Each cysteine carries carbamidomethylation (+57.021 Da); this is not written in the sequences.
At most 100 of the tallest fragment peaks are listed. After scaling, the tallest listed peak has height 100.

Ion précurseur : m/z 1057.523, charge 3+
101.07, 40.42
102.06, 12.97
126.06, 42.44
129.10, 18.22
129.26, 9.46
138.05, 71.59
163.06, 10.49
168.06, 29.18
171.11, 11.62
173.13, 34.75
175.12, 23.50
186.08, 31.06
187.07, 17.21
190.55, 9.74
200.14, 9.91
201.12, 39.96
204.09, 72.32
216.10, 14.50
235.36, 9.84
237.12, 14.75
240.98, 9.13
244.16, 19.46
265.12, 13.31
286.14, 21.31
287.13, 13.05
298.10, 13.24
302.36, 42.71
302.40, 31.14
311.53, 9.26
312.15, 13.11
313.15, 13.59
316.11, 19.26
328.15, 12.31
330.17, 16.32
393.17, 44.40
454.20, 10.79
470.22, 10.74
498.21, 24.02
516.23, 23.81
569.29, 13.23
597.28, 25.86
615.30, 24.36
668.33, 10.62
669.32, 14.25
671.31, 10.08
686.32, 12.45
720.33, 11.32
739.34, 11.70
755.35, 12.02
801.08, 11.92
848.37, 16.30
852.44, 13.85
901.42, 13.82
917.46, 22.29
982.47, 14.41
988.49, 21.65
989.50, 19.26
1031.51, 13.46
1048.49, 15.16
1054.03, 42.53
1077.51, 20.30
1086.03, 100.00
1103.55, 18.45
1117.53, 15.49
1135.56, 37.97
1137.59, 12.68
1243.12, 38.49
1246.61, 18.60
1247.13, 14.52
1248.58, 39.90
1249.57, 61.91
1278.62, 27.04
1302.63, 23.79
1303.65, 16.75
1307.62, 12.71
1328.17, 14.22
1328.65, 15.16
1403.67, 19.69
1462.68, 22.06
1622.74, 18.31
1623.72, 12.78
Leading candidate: SLEGEVASQVPNTLNEVTPEKLDM(ox)TNNPK [0.90]
Modified residues: oxidation on M24
Elemental formula: C133H220N36O51S
Monoisotopic mass: 3169.5449 Da
Bonds covered: 11 of 28
Species: Mus musculus
Observed mass: 3169.547 Da
Peak identities: Imm-Q (101.07); Imm-E (102.06); y1-H2O (129.10); a2 (173.13); b2 (201.12); y2 (244.16); int(GEV) (286.14); int(ASQ) (287.13); int(EGE-H2O) (298.10); b3-H2O (312.15); int(PNT) (313.15); int(EGE) (316.11); int(TPE) (328.15); b3 (330.17); b5-H2O (498.21); b5 (516.23); b6-H2O (597.28); b6 (615.30); b7-H2O (668.33); int(PNTLNE) (669.32); b7 (686.32); y6 (720.33); b8-H2O (755.35); b9 (901.42); b10-H2O (982.47); y19-CH4SO²⁺ (1054.03); y19-NH3²⁺ (1077.51); y19²⁺ (1086.03); b21-NH3²⁺ (1103.55); y20²⁺ (1135.56); y22²⁺ (1243.12); y23-CH4SO²⁺ (1246.61); y23-CH4SO²⁺ M+1 (1247.13); y23²⁺ (1278.62); y11 (1302.63); y11 M+1 (1303.65); y24²⁺ (1328.17); y12 (1403.67)
Further peaks fit a co-eluting peptide: TYQVCNVMEASQNNWLR (2+, m/z 1056.99): y1 (175.12); b2 (265.12); b3 (393.17); y7 (917.46); y8 (988.49); y9 (1117.53); y10 (1248.58)

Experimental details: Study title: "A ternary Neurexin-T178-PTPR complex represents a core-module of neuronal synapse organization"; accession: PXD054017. Species listed for the study: Mus musculus and Rattus norvegicus. Recorded for this sample: material: brain membrane fraction; treatment: none (input membranes); method: Q Exactive HF-X, HCD top25. The protease used was trypsin. Dissociation method: HCD.